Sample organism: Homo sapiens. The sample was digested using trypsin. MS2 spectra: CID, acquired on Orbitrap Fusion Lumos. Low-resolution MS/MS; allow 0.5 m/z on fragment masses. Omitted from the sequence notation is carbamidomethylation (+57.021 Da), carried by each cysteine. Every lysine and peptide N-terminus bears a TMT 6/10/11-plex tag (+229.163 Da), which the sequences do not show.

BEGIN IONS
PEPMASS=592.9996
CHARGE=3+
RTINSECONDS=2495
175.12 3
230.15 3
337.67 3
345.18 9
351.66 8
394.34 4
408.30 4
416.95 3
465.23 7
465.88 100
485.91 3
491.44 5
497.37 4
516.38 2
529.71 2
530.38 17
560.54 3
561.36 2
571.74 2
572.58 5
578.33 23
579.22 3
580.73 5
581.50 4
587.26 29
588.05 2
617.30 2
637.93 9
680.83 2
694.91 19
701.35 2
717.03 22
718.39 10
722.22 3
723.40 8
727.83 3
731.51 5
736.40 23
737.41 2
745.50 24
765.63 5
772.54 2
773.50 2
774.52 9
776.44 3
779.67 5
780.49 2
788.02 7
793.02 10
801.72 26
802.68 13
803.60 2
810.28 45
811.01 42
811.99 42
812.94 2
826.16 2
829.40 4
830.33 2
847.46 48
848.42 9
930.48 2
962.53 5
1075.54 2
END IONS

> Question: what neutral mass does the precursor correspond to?
Taking the proton mass 1.00728 off the m/z and then multiplying by 3 gives 1775.977 Da.

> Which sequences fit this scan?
{"DKLDETNNTLR": "99%"}

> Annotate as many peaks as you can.
* 465.88 = b4(2+)
* 847.46 = y7
* 587.26 = prec-H2O(3+)
* 801.72 = b10(2+)
* 745.50 = b9(2+)
* 736.40 = b9-H2O(2+)
* 717.03 = y10(2+)
* 694.91 = b8(2+)
* 530.38 = b5(2+)
* 718.39 = y6
* 793.02 = b10-H2O(2+)
* 637.93 = b7(2+)
* 848.42 = y7 13C
* 345.18 = b1
* 962.53 = y8
* 408.30 = b3(2+)
* 175.12 = y1
* 617.30 = y5
* 1075.54 = y9
* 930.48 = b4